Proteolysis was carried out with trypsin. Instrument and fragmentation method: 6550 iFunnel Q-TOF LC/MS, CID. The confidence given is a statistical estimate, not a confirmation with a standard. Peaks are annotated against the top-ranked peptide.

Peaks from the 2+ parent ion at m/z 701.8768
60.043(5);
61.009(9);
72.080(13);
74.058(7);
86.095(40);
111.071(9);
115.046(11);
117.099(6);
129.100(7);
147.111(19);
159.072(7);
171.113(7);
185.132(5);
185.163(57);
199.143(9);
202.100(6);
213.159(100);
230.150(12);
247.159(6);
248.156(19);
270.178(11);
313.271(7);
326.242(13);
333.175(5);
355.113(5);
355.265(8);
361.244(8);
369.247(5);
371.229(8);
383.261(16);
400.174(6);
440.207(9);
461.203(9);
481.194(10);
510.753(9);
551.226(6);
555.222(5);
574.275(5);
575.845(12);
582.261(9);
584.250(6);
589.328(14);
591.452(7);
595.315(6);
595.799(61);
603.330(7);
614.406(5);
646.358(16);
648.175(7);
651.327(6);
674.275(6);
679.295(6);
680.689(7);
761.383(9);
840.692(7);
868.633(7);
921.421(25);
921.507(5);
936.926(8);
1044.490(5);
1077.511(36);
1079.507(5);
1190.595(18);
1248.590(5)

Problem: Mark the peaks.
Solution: b2 at 213.159 | y11²⁺ at 595.799 | a2 at 185.163 | L/I immonium at 86.095 | y10 at 1077.511 | y8 at 921.421 | y2 at 248.156 | y1 at 147.111 | y11 at 1190.595 | y6 at 646.358 | b4 at 383.261 | y5 at 589.328 | V immonium at 72.080 | b3 at 326.242 | y2-H2O at 230.150 | internal VIG at 270.178 | y8²⁺ at 461.203 | y9²⁺ at 510.753 | y7 at 761.383 | y3 at 361.244 | internal IG at 171.113 | internal VIGV at 369.247

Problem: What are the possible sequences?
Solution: IVIGVC[Carbamidomethyl]DGPMLTK
Certainty: high

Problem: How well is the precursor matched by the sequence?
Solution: From the calculated m/z, 701.8753, an error of +2.2 ppm follows.

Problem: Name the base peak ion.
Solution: The peak at m/z 213.159 is b2: the first 2 residues (IV), charge 1+.

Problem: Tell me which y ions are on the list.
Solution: y1, y2, y3, y5, y6, y7, y8, y9, y10 and y11.